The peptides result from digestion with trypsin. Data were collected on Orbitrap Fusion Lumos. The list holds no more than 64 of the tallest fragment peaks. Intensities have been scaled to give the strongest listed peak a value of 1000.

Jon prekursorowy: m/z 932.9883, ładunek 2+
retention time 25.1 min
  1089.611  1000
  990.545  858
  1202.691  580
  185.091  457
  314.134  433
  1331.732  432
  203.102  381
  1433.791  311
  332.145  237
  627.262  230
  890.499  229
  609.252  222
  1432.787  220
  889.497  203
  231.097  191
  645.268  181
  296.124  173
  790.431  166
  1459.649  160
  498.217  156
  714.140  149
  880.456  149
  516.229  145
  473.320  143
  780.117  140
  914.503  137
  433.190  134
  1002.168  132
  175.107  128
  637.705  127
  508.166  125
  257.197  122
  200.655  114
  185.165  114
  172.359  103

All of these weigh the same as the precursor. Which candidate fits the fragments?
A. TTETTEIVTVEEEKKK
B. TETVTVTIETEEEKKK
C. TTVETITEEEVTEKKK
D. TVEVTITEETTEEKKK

The peptide is TTETTEIVTVEEEKKK (A).

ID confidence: 99%
Marked peaks: 1089.611: y9, 990.545: y8, 1202.691: y10, 185.091: b2-H2O, 314.134: b3-H2O, 1331.732: y11, 203.102: b2, 1433.791: y12 isotope, 332.145: b3, 890.499: y7 isotope, 1432.787: y12, 889.497: y7, 231.097: internal TE, 645.268: b6-H2O, 790.431: y6, 516.229: b5-H2O, 433.190: b4, 175.107: a2, 257.197: y2-H2O